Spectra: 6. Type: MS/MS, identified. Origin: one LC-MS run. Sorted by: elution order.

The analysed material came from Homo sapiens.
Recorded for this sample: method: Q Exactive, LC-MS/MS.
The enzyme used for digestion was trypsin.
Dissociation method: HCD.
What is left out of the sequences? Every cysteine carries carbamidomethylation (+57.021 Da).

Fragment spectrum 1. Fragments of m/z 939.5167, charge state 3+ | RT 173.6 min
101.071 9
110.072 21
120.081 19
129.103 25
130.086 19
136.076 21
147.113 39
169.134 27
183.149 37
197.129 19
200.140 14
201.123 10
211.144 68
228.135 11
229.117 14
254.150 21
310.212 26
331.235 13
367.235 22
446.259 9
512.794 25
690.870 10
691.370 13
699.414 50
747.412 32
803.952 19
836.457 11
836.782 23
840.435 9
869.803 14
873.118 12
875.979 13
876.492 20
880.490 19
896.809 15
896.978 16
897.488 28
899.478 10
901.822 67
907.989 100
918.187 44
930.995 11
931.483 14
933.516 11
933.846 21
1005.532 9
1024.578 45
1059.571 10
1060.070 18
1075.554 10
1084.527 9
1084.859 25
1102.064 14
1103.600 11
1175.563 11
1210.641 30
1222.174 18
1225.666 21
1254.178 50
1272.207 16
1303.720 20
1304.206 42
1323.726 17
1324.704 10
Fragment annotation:
| m/z | ion |
|---|---|
| 147.113 | y_1+ +K |
| 699.414 | y_6+ |
| 1024.578 | y_9+ +PID |
| 512.794 | y_9++ |
| 1210.641 | y_11+ +GE |
| 1323.726 | y_12+ +I |
| 1005.532 | y_18++ |
| 1225.666 | y_22++ |
| 1254.178 | y_23++ +G |
| 1303.720 | y_24++ +V |
| 901.822 | y_25+++ +P |
| 211.144 | b_2+ +IP |
| 310.212 | b_3+ +V |
| 367.235 | b_4+ +G |
| 747.412 | b_14++ |
| 803.952 | b_15++ +I |
| 896.978 | b_17++ +GE |
| 1059.571 | b_20++ +PID |
| 129.103 | y_1-H2O+ |
| 130.086 | y_1-NH3+ |
| 1103.600 | y_20-H2O++ |
| 1222.174 | y_23-CH4SO++ |
| 183.149 | a_2+ |
| 918.187 | prec-CH4SO+++ |
| 933.516 | prec-H2O+++ |
| 933.846 | prec-NH3+++ |
| 169.134 | int(PV-CO) |
| 197.129 | int(PV) |
| 201.123 | int(ID-CO) |
| 229.117 | int(ID) |
| 254.150 | int(PVG) |
| 1060.070 | b_20++ isotope |
Call: IPVGPETLGRIM[+15.9949]NVIGEPIDERGPIK - strong, 90%
Modifications: oxidation on M12 | Theoretical neutral mass: 2815.5266 Da | Bonds covered: 10 of 25

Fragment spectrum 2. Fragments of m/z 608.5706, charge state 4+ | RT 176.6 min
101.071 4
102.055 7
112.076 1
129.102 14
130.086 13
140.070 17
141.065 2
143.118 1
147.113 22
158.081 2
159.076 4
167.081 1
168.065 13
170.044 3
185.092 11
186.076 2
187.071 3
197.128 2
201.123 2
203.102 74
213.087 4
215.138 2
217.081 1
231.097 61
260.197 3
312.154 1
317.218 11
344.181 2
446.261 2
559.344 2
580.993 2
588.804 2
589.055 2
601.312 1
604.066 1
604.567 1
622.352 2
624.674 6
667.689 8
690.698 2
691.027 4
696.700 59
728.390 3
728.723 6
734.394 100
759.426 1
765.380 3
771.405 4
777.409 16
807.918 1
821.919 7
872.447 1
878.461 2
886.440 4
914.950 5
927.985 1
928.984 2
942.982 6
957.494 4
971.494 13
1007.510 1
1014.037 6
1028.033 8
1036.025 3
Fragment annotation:
| m/z | ion |
|---|---|
| 147.113 | y_1+ +K |
| 260.197 | y_2+ +L |
| 317.218 | y_3+ +G |
| 446.261 | y_4+ +E |
| 559.344 | y_5+ +I |
| 759.426 | y_7+ +AE |
| 622.352 | y_11++ |
| 580.993 | y_15+++ |
| 624.674 | y_16+++ +M |
| 667.689 | y_17+++ +E |
| 696.700 | y_18+++ +S |
| 734.394 | y_19+++ +I |
| 777.409 | y_20+++ +E |
| 231.097 | b_2+ +TE |
| 344.181 | b_3+ +I |
| 872.447 | b_15++ |
| 129.102 | y_1-H2O+ |
| 130.086 | y_1-NH3+ |
| 1036.025 | y_18-NH3++ |
| 213.087 | b_2-H2O+ |
| 203.102 | a_2+ |
| 604.066 | prec-H2O++++ |
| 159.076 | int(EG-CO) |
| 187.071 | int(EG) |
| 201.123 | int(IS) |
| 217.081 | int(SE) |
| 101.071 | imm(Q) |
| 102.055 | imm(E) |
Call: TEISEMNRNISRLQAEIEGLK - very strong, 99%
Modifications: none | Theoretical neutral mass: 2430.2537 Da | Bonds covered: 14 of 20

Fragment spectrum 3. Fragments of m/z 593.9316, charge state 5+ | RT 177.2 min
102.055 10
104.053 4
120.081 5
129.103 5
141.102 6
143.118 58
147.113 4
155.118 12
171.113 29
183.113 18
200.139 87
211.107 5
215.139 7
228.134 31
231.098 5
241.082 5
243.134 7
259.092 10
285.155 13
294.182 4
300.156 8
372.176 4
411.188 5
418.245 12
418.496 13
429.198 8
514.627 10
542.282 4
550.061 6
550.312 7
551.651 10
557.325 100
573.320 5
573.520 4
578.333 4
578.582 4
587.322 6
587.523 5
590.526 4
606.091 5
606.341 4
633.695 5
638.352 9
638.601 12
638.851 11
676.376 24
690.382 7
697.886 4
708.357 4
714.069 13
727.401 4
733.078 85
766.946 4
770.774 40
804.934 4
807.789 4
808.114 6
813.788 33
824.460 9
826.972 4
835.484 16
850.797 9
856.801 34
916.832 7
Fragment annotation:
| m/z | ion |
|---|---|
| 147.113 | y_1+ +K |
| 835.484 | y_14++ |
| 557.325 | y_14+++ |
| 676.376 | y_17+++ +ELD |
| 714.069 | y_18+++ +I |
| 733.078 | y_19+++ +G |
| 770.774 | y_20+++ +L |
| 813.788 | y_21+++ +E |
| 856.801 | y_22+++ +E |
| 228.134 | b_2+ +NL |
| 285.155 | b_3+ +G |
| 129.103 | y_1-H2O+ |
| 826.972 | y_14-NH3++ |
| 211.107 | b_2-NH3+ |
| 200.139 | a_2+ |
| 590.526 | prec-NH3^5 |
| 143.118 | int(LG-CO) |
| 171.113 | int(LG) |
| 215.139 | int(LE-CO) |
| 231.098 | int(EE-CO) |
| 241.082 | int(EE-H2O) |
| 243.134 | int(LE) |
| 259.092 | int(EE) |
| 300.156 | int(GLE) |
| 372.176 | int(LEE) |
| 429.198 | int(GLEE) |
| 102.055 | imm(E) |
| 120.081 | imm(F) |
Call: NLGLEELGIELDPRGRIPVNTRFQTK - strong, 90%
Modifications: none | Theoretical neutral mass: 2964.6145 Da | Bonds covered: 10 of 25

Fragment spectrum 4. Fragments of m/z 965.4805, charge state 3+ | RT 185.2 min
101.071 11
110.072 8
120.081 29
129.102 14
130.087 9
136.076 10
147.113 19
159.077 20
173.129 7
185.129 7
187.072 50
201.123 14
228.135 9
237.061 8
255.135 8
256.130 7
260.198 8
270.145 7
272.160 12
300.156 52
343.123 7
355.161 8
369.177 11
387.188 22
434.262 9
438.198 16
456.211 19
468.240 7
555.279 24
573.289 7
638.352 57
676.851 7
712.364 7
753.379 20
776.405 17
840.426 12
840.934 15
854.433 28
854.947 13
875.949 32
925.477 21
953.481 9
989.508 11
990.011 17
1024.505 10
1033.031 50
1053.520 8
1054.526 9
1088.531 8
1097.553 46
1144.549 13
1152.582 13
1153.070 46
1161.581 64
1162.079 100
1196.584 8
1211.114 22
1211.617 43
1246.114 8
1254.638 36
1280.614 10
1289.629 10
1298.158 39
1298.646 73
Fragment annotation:
| m/z | ion |
|---|---|
| 147.113 | y_1+ +K |
| 260.198 | y_2+ +L |
| 434.262 | y_4+ +SS |
| 638.352 | y_6+ +GF |
| 753.379 | y_7+ +D |
| 854.433 | y_8+ +T |
| 1196.584 | y_11+ +GWV |
| 676.851 | y_12++ +R |
| 712.364 | y_13++ +A |
| 776.405 | y_14++ +Q |
| 840.426 | y_15++ +Q |
| 875.949 | y_16++ +A |
| 925.477 | y_17++ +V |
| 989.508 | y_18++ +Q |
| 1033.031 | y_19++ +S |
| 1097.553 | y_20++ +E |
| 1161.581 | y_21++ +Q |
| 1211.114 | y_22++ +V |
| 1254.638 | y_23++ +S |
| 1298.158 | y_24++ +S |
| 187.072 | b_2+ +DA |
| 300.156 | b_3+ +L |
| 387.188 | b_4+ +S |
| 573.289 | b_6+ +SV |
| 1144.549 | b_11+ |
| 129.102 | y_1-H2O+ |
| 130.087 | y_1-NH3+ |
| 468.240 | y_9-H2O++ |
| 1024.505 | y_19-NH3++ |
| 1088.531 | y_20-H2O++ |
| 1152.582 | y_21-H2O++ |
| 1153.070 | y_21-NH3++ |
| 1246.114 | y_23-NH3++ |
| 1289.629 | y_24-NH3++ |
| 369.177 | b_4-H2O+ |
| 456.211 | b_5-H2O+ |
| 555.279 | b_6-H2O+ |
| 159.077 | a_2+ |
| 272.160 | a_3+ |
| 173.129 | int(LS-CO) |
| 185.129 | int(AL) |
| 201.123 | int(LS) |
| 228.135 | int(VQ) |
| 101.071 | imm(Q) |
| 120.081 | imm(F) |
| 840.934 | y_15++ isotope |
| 990.011 | y_18++ isotope |
| 1162.079 | y_21++ isotope |
| 1211.617 | y_22++ isotope |
Call: DALSSVQESQVAQQARGWVTDGFSSLK - very strong, 99%
Modifications: none | Theoretical neutral mass: 2893.4206 Da | Bonds covered: 21 of 26

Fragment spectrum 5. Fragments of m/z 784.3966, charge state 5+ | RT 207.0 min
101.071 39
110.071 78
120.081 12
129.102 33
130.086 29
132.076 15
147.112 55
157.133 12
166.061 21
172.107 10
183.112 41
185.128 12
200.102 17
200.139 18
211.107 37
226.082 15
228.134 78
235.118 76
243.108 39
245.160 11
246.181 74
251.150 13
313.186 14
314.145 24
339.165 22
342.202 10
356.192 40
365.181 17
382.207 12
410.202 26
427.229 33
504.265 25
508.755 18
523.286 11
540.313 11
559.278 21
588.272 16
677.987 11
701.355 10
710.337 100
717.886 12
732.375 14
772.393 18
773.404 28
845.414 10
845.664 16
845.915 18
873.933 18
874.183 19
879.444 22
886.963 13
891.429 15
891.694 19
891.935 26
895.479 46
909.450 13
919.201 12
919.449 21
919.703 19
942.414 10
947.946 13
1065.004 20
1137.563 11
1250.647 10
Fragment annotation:
| m/z | ion |
|---|---|
| 147.112 | y_1+ +K |
| 246.181 | y_2+ +V |
| 504.265 | y_4+ +EE |
| 732.375 | y_6+ +LD |
| 879.444 | y_7+ +F |
| 508.755 | y_8++ +H |
| 559.278 | y_9++ +T |
| 947.946 | y_15++ |
| 677.987 | y_16+++ +H |
| 1065.004 | y_17++ +P |
| 710.337 | y_17+++ |
| 228.134 | b_2+ +LN |
| 356.192 | b_3+ +Q |
| 427.229 | b_4+ +A |
| 540.313 | b_5+ +L |
| 895.479 | b_17++ |
| 129.102 | y_1-H2O+ |
| 130.086 | y_1-NH3+ |
| 211.107 | b_2-NH3+ |
| 339.165 | b_3-NH3+ |
| 410.202 | b_4-NH3+ |
| 523.286 | b_5-NH3+ |
| 886.963 | b_17-NH3++ |
| 200.139 | a_2+ |
| 157.133 | int(AL-CO) |
| 172.107 | int(QA-CO) |
| 185.128 | int(AL) |
| 200.102 | int(QA) |
| 235.118 | int(PH) |
| 243.108 | int(NQ) |
| 251.150 | int(LH) |
| 313.186 | int(QAL) |
| 314.145 | int(NQA) |
| 342.202 | int(LLD) |
| 101.071 | imm(Q) |
| 110.071 | imm(H) |
| 120.081 | imm(F) |
Call: LNQALLDLHALGSARTDPHLCDFLETHFLDEEVK - strong, 90%
Modifications: only the fixed ones | Theoretical neutral mass: 3916.9418 Da | Bonds covered: 14 of 33

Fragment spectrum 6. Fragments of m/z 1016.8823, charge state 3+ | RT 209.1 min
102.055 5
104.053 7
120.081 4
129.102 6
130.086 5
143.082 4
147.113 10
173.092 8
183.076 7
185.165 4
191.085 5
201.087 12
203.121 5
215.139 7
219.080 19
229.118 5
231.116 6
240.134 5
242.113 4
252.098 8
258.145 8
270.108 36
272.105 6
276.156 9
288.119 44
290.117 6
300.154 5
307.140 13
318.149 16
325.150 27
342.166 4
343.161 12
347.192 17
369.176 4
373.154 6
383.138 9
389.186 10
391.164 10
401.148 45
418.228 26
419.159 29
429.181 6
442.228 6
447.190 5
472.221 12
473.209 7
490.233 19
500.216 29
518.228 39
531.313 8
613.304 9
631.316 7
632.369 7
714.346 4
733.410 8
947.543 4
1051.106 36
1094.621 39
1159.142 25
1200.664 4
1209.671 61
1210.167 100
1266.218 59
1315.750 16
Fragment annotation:
| m/z | ion |
|---|---|
| 147.113 | y_1+ +K |
| 276.156 | y_2+ +E |
| 347.192 | y_3+ +A |
| 418.228 | y_4+ +A |
| 531.313 | y_5+ +I |
| 733.410 | y_7+ +TT |
| 947.543 | y_9+ +TL |
| 1051.106 | y_19++ |
| 1094.621 | y_20++ +S |
| 1159.142 | y_21++ +E |
| 1209.671 | y_22++ +T |
| 1266.218 | y_23++ +I |
| 1315.750 | y_24++ +V |
| 201.087 | b_2+ +EA |
| 288.119 | b_3+ +S |
| 419.159 | b_4+ +M |
| 518.228 | b_5+ +V |
| 631.316 | b_6+ +I |
| 129.102 | y_1-H2O+ |
| 130.086 | y_1-NH3+ |
| 258.145 | y_2-H2O+ |
| 1200.664 | y_22-H2O++ |
| 183.076 | b_2-H2O+ |
| 270.108 | b_3-H2O+ |
| 401.148 | b_4-H2O+ |
| 500.216 | b_5-H2O+ |
| 613.304 | b_6-H2O+ |
| 714.346 | b_7-H2O+ |
| 102.055 | a_1+ |
| 173.092 | a_2+ |
| 391.164 | a_4+ |
| 490.233 | a_5+ |
| 143.082 | int(AA) |
| 191.085 | int(SM-CO) |
| 203.121 | int(MV-CO) |
| 215.139 | int(IT) |
| 219.080 | int(SM) |
| 231.116 | int(MV) |
| 240.134 | int(PAA) |
| 272.105 | int(ASM-H2O) |
| 290.117 | int(ASM) |
| 318.149 | int(SMV) |
| 389.186 | int(ASMV) |
| 104.053 | imm(M) |
| 1210.167 | y_22++ isotope |
Call: EASMVITESPAALQLRYLQTLTTIAAEK - very strong, 99%
Modifications: none | Theoretical neutral mass: 3047.6213 Da | Bonds covered: 15 of 27